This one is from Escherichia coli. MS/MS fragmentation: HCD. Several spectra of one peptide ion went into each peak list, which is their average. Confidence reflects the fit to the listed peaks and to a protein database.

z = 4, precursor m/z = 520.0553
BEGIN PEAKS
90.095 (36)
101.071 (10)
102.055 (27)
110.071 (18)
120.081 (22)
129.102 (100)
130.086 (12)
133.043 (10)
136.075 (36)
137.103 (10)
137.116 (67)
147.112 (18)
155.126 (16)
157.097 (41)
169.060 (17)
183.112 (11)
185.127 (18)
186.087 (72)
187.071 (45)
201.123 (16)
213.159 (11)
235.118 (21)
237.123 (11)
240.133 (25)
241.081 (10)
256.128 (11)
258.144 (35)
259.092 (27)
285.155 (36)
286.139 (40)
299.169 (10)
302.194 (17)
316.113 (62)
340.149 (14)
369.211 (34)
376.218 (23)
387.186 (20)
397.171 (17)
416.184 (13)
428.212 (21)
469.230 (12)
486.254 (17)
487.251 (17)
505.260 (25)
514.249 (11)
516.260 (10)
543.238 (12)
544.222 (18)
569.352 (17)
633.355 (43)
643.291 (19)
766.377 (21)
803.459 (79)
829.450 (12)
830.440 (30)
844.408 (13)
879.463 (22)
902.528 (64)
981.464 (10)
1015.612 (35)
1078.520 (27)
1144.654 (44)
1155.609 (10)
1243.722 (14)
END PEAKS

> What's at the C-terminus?
K, lysine.

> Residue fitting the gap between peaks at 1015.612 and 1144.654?
Difference 129.042, in line with glutamate (E) (residue mass 129.043).

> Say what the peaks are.
147.112	y(1) +K
376.218	y(3) +TQ
505.260	y(4) +E
633.355	y(5) +K
803.459	y(7) +GI
902.528	y(8) +V
1015.612	y(9) +I
1144.654	y(10) +E
1243.722	y(11) +V
829.450	y(15)(2+)
129.102	y(1)-18
130.086	y(1)-17
258.144	y(2)-17
487.251	y(4)-18
286.139	int(VGE)
316.113	int(GEE)
101.071	Q immonium
102.055	E immonium

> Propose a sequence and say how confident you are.
  GIIK[Label:13C(6)15N(2)]VGEEVEIVGIKETQK | very strong

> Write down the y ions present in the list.
y1, y3, y4, y5, y7, y8, y9, y10, y11 and y15.

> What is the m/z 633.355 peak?
Peak m/z 633.355 -> y(5): the last 5 residues (KETQK), charge 1+.

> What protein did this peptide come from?
Elongation factor Tu 2 (tufB, P0CE48), residues 235 to 253; the same sequence is also encoded elsewhere (other genes: 1).